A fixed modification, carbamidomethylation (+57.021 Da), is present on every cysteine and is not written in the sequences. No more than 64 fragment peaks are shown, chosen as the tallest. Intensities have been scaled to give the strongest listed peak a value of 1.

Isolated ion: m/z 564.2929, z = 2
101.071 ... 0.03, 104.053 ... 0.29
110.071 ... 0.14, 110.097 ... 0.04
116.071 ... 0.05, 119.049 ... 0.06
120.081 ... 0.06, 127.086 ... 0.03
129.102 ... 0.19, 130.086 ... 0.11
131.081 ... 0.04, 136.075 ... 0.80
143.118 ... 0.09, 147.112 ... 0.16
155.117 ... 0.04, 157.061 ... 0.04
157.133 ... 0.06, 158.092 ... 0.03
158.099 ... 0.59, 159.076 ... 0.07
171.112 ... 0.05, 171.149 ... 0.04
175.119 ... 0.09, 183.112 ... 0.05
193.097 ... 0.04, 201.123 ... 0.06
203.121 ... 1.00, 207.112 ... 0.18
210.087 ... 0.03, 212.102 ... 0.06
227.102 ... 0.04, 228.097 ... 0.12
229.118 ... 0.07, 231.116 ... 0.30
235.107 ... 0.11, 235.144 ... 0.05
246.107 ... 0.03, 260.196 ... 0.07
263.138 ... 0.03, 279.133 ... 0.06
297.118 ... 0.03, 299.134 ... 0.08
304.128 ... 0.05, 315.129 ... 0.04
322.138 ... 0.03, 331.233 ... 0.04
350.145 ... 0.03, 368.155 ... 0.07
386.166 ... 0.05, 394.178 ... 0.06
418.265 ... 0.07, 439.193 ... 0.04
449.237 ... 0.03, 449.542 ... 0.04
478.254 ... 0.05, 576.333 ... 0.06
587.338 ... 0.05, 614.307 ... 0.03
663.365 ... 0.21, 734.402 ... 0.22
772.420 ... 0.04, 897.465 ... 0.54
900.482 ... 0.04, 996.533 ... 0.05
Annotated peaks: y1 (147.112) | y2 (260.196) | y3 (331.233) | y4 (418.265) | y6 (576.333) | y7 (663.365) | y8 (734.402) | y9 (897.465) | y9(2+) (449.237) | y10 (996.533) | b2 (231.116) | b3 (394.178) | y1-H2O (129.102) | y1-NH3 (130.086) | a2 (203.121) | internal AS-CO (131.081) | internal AS (159.076) | internal YA-CO (207.112) | internal ASS-H2O (228.097) | internal YA (235.107) | internal VY-CO (235.144) | internal ASS (246.107) | internal VY (263.138) | internal YAS-H2O (304.128) | internal YAS (322.138) | immonium M (104.053) | immonium Y (136.075)
Sequence: MVYASSASAIK
Certainty: high
Modifications: none; Elemental formula: C49H82N12O16S; Monoisotopic mass: 1126.5692 Da; Matched intensity: 67%; Bonds covered: 9 of 10; Measured neutral mass: 1126.571 Da

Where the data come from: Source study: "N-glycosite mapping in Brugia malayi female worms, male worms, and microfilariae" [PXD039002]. Organism of origin: Brugia malayi. Sample conditions: material: microfilariae; time: microfilariae; treatment: PNGase F deglycosylation in 18O water; extract: total tryptic peptides (no enrichment). Peptides were produced with trypsin as the protease. Peptides were fragmented with HCD and the spectra were recorded on Q Exactive.